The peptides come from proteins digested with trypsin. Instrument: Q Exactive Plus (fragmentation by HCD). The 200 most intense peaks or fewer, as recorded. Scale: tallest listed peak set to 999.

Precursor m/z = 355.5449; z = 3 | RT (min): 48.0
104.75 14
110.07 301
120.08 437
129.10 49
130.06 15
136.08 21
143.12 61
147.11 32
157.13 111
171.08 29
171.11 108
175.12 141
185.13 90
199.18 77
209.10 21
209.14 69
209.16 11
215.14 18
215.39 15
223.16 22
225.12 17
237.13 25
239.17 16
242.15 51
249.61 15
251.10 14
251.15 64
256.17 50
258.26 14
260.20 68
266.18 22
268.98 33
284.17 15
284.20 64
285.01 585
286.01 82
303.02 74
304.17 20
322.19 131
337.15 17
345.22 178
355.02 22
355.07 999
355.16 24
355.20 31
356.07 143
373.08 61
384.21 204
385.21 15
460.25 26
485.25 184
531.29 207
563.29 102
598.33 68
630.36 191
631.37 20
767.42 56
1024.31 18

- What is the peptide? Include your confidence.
  IALHVADGLR
Estimated confidence: 99%

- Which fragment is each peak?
  110.07 = immonium H, 531.29 = y5, 384.21 = y7(2+), 630.36 = y6, 345.22 = y3, 175.12 = y1, 322.19 = internal-ALH, 157.13 = a2, 185.13 = b2, 767.42 = y7, 460.25 = y4, 631.37 = y6 M+1

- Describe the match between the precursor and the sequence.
  The error is -0.9 ppm relative to the theoretical m/z of 355.5452.

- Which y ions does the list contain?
  y1, y3, y4, y5, y6 and y7.

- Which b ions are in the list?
  b2.

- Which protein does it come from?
  Leucine-rich repeat serine/threonine-protein kinase 2 (LRRK2, Q5S007), residues 1974 to 1983.